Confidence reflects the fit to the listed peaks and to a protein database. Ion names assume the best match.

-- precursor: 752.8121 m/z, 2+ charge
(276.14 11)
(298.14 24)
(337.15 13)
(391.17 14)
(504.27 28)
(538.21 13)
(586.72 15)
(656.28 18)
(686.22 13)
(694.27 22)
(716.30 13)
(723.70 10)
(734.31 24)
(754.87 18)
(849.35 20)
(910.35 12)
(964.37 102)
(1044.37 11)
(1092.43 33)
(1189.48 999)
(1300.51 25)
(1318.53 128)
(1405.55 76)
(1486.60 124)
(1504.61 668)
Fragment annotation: 391.17 (y3+), 504.27 (y4+), 734.31 (y6+), 849.35 (y7+), 964.37 (y8+), 1092.43 (y9+), 1189.48 (y10+), 1318.53 (y11+), 1405.55 (y12+), 656.28 (b6+), 716.30 (y6-H2O+), 538.21 (y9-NH3++), 586.72 (y10-NH3++), 1300.51 (y11-H2O+), 694.27 (y12-H2O++), 298.14 (b3-H2O+), 1504.61 (p+), 686.22 (PQDDDD internal)
Sequence: VSEPQDDDDLDEK
Confidence: 0.99
Modified residues: none; Chemical formula: C60H93N15O30; Monoisotopic mass: 1503.6213 Da; Precursor mass error: -7.7 ppm; Backbone bonds with an ion: 9 of 12; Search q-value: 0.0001; Protein's organism: Periconia digitata

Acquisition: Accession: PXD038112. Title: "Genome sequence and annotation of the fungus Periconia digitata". The origin of the sample is Periconia digitata. Sample conditions: strain: Y3 (CNCM I-4278); material: mycelium. Peptides were generated by digestion with trypsin. Spectrometer: timsTOF Pro.